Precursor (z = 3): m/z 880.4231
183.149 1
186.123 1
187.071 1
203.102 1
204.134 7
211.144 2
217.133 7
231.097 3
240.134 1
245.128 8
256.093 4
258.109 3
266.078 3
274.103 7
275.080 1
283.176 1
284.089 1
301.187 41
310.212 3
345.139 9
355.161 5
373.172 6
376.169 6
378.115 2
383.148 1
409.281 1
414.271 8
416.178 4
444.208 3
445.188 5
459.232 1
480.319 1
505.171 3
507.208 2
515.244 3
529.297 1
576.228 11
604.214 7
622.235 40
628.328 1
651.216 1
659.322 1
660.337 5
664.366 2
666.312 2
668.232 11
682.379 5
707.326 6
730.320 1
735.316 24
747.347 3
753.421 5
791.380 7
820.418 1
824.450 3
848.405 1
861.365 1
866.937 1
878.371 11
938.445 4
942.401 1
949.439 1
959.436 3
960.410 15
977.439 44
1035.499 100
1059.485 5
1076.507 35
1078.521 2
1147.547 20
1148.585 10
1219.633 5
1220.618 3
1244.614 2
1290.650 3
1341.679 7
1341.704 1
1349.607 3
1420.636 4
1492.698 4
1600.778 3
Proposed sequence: TENC[Carbamidomethyl]YPLVVASDAAIPFMMDIPGK
Probability: 0.99
Modified residues: carbamidomethylation on C4
Error: -0.2 ppm
Share of listed intensity explained: 81%
From protein: Gamma-glutamylcyclotransferase family protein (NEMVEDRAFT_v1g247277, A7STA6)
Protein positions: 39-62
Species: Nematostella vectensis
Observed mass: 2638.247 Da
Peak labels:
m/z 183.149: internal-PL-CO
m/z 186.123: y2-H2O
m/z 187.071: internal-DA
m/z 203.102: a2
m/z 204.134: y2
m/z 211.144: internal-PL
m/z 217.133: internal-PF-CO
m/z 231.097: b2
m/z 245.128: internal-PF
m/z 256.093: internal-ASD-H2O
m/z 258.109: internal-DAA
m/z 274.103: internal-ASD
m/z 275.080: internal-NC[Carbamidomethyl]
m/z 283.176: y3-H2O
m/z 301.187: y3
m/z 310.212: internal-PLV
m/z 345.139: b3
m/z 373.172: internal-VASD
m/z 376.169: internal-PFM
m/z 378.115: internal-MMD
m/z 409.281: internal-PLVV
m/z 414.271: y4
m/z 480.319: internal-PLVVA
m/z 505.171: b4
m/z 507.208: internal-PFMM
m/z 529.297: y5
m/z 622.235: internal-PFMMD
m/z 660.337: y6
m/z 668.232: b5
m/z 735.316: internal-PFMMDI
m/z 791.380: y7
m/z 878.371: b7
m/z 938.445: y8
m/z 949.439: a8
m/z 959.436: b8-H2O
m/z 960.410: b8-NH3
m/z 977.439: b8
m/z 1035.499: y9
m/z 1059.485: b9-NH3
m/z 1076.507: b9
m/z 1147.547: b10
m/z 1148.585: y10
m/z 1290.650: y12
m/z 1349.607: b12
m/z 1420.636: b13

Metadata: Taxonomy: Nematostella vectensis. The enzyme used for digestion was trypsin. Run on Q Exactive. Processing: isotope clusters collapsed and converted to charge 1; other peaks left as measured.